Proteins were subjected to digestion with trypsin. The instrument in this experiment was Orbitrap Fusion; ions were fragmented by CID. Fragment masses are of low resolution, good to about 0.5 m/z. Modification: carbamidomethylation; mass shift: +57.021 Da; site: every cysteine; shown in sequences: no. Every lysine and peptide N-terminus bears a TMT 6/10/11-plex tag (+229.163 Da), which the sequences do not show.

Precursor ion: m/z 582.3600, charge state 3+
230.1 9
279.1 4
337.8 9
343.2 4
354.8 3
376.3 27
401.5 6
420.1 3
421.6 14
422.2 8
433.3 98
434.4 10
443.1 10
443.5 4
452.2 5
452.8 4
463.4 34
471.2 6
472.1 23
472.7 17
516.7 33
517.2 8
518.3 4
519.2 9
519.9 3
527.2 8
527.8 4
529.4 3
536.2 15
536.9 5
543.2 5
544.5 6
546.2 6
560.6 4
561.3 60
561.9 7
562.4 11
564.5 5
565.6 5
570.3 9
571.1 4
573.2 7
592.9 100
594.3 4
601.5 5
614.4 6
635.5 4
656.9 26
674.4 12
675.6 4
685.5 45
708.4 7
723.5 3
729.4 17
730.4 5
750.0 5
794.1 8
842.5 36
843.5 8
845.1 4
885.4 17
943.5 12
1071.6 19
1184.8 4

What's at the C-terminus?
K, lysine.

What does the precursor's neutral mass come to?
From (m/z − 1.00728) × 3 we get 1744.058 Da.

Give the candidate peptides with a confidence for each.
SGLLEITQLQGK
Confidence in the match: very high

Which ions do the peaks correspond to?
337.8 [y(4)(2+)], 376.3 [y(1)], 421.6 [b(6)(2+)], 433.3 [y(2)], 434.4 [y(2) M+1], 452.2 [y(6)(2+)], 463.4 [b(7)-H2O(2+)], 472.1 [b(7)(2+)], 527.2 [b(8)-H2O(2+)], 536.2 [b(8)(2+)], 561.3 [y(3)], 573.2 [y(8)(2+)], 592.9 [b(9)(2+)], 656.9 [b(10)(2+)], 674.4 [y(4)], 685.5 [b(11)(2+)], 729.4 [b(5)], 730.4 [b(5) M+1], 842.5 [b(6)], 843.5 [b(6) M+1], 943.5 [b(7)], 1071.6 [b(8)], 1184.8 [b(9)]

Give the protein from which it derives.
Protein AsmA (asmA, P28249), residues 368 to 379.

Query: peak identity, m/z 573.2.
m/z 573.2 represents y(8)(2+), namely the last 8 residues (EITQLQGK), charge 2+.